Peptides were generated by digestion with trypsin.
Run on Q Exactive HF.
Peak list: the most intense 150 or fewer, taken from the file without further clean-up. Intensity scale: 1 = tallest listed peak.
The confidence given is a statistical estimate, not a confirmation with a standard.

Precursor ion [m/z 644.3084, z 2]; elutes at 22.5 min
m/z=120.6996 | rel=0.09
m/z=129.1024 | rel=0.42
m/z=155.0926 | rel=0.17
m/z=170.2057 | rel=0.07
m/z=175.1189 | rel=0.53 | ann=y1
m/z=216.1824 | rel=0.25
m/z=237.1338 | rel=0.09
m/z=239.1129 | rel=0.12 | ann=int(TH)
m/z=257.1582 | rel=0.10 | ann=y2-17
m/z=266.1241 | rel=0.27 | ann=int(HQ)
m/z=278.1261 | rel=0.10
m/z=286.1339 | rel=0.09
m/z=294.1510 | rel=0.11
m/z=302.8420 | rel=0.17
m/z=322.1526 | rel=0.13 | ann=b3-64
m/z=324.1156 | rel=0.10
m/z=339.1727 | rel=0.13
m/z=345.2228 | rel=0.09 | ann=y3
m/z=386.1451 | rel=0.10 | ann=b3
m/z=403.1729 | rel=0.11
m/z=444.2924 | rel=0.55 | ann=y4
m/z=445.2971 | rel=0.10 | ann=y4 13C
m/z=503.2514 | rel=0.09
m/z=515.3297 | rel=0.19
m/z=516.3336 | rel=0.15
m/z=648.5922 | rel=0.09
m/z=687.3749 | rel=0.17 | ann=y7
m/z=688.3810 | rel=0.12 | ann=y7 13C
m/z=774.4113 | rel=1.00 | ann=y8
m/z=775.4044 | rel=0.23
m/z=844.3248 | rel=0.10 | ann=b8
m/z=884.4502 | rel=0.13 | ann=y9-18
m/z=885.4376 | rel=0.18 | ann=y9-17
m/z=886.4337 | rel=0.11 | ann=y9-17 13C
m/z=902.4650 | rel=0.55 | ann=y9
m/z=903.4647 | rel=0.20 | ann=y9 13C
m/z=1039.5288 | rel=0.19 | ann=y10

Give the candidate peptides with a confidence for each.
* M[Oxidation]THQSGADVAVR (confidence 0.99)

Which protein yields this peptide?
Glutaminase GtaA (ALT_2056, A0AAN6BLF8, Aspergillus lentulus), residues 219 to 230; it is shared, with other genes numbering 1.